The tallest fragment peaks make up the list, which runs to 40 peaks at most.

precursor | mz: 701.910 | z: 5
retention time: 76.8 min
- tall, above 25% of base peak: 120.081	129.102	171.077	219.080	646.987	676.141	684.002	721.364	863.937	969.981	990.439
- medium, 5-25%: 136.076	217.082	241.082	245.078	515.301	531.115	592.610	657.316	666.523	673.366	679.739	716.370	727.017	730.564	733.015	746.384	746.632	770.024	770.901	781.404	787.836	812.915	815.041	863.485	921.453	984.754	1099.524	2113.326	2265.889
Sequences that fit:
- DMYKPEDGEDEEEPDWVKQEREQFTGYR (prob. 90%)
Modifications: none
Monoisotopic mass: 3504.5052 Da
Matched intensity: 37%
Backbone bonds with an ion: 7 of 27
Source protein: Reticulocalbin-3 (LOC113508566, A0A7E5X2Q6)
Location: 221-248
Annotation: 657.32 [y10++], 721.36 [y11++], 770.90 [y12++], 863.94 [y13++], 921.45 [y14++], 969.98 [y15++], 646.99 [y15+++], 733.02 [y17+++], 219.08 [a2], 120.08 [Imm-F], 136.08 [Imm-Y]

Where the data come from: This sample is of Trichoplusia ni origin. Conditions of this sample: strain: High Five cells; material: purified recombinant human UBR4/KCMF1/CALM1 complex with copurified insect proteins; extract: HisTrap affinity and size-exclusion purification. Proteolysis was carried out with Asp-N. Instrument: Orbitrap Exploris 480; fragmentation: HCD.